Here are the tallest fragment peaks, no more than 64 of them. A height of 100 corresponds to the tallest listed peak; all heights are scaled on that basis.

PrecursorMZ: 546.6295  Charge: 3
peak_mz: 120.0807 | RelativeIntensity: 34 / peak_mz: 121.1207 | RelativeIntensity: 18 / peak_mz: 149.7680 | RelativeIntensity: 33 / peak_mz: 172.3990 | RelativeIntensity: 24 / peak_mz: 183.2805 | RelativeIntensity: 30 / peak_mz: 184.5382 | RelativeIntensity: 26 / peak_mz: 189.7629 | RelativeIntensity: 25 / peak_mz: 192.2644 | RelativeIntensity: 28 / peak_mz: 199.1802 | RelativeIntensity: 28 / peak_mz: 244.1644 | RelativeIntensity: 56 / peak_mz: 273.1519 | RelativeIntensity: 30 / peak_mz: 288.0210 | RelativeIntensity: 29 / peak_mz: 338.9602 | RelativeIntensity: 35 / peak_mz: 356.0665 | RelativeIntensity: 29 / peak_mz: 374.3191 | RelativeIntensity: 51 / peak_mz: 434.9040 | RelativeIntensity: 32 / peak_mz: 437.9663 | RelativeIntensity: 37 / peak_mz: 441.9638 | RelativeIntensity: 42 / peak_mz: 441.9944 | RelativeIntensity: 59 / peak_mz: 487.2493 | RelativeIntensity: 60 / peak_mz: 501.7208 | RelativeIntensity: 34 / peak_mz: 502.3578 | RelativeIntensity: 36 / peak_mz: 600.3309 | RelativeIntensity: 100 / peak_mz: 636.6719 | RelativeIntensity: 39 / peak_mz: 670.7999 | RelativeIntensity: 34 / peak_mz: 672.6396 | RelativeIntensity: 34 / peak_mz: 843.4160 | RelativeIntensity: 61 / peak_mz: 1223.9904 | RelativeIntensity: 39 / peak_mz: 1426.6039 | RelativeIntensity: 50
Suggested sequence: GPTLLEALDQINEPK
Chance of being right: 0.90
Mods: none
Elemental formula: C72H120N18O25
Monoisotopic mass: 1636.8672 Da
Precursor mass error: -0.3 ppm
Matched intensity: 24%
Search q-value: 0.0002
Observed mass: 1636.867 Da
Order taken from the database: G1-L8, D9-Q10, N12-E13, P14-K15
Peak labels:
peak_mz: 120.0807 | RelativeIntensity: 34 | ann: unknown / peak_mz: 121.1207 | RelativeIntensity: 18 | ann: unknown / peak_mz: 149.7680 | RelativeIntensity: 33 | ann: unknown / peak_mz: 172.3990 | RelativeIntensity: 24 | ann: unknown / peak_mz: 183.2805 | RelativeIntensity: 30 | ann: unknown / peak_mz: 184.5382 | RelativeIntensity: 26 | ann: unknown / peak_mz: 189.7629 | RelativeIntensity: 25 | ann: unknown / peak_mz: 192.2644 | RelativeIntensity: 28 | ann: unknown / peak_mz: 199.1802 | RelativeIntensity: 28 | ann: unknown / peak_mz: 244.1644 | RelativeIntensity: 56 | ann: y2 / peak_mz: 273.1519 | RelativeIntensity: 30 | ann: unknown / peak_mz: 288.0210 | RelativeIntensity: 29 | ann: unknown / peak_mz: 338.9602 | RelativeIntensity: 35 | ann: unknown / peak_mz: 356.0665 | RelativeIntensity: 29 | ann: unknown / peak_mz: 374.3191 | RelativeIntensity: 51 | ann: unknown / peak_mz: 434.9040 | RelativeIntensity: 32 | ann: unknown / peak_mz: 437.9663 | RelativeIntensity: 37 | ann: unknown / peak_mz: 441.9638 | RelativeIntensity: 42 | ann: unknown / peak_mz: 441.9944 | RelativeIntensity: 59 | ann: unknown / peak_mz: 487.2493 | RelativeIntensity: 60 | ann: y4 / peak_mz: 501.7208 | RelativeIntensity: 34 | ann: unknown / peak_mz: 502.3578 | RelativeIntensity: 36 | ann: unknown / peak_mz: 600.3309 | RelativeIntensity: 100 | ann: y5 / peak_mz: 636.6719 | RelativeIntensity: 39 | ann: unknown / peak_mz: 670.7999 | RelativeIntensity: 34 | ann: unknown / peak_mz: 672.6396 | RelativeIntensity: 34 | ann: unknown / peak_mz: 843.4160 | RelativeIntensity: 61 | ann: y7 / peak_mz: 1223.9904 | RelativeIntensity: 39 | ann: unknown / peak_mz: 1426.6039 | RelativeIntensity: 50 | ann: unknown

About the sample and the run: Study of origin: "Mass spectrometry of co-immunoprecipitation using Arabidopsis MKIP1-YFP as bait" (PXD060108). The biological material was derived from Arabidopsis thaliana. Experimental condition: strain: Col-0; extract: anti-YFP co-immunoprecipitate. Protein cleavage by trypsin. The instrument used was Q Exactive. Processing: isotope clusters collapsed and converted to charge 1; other peaks left as measured.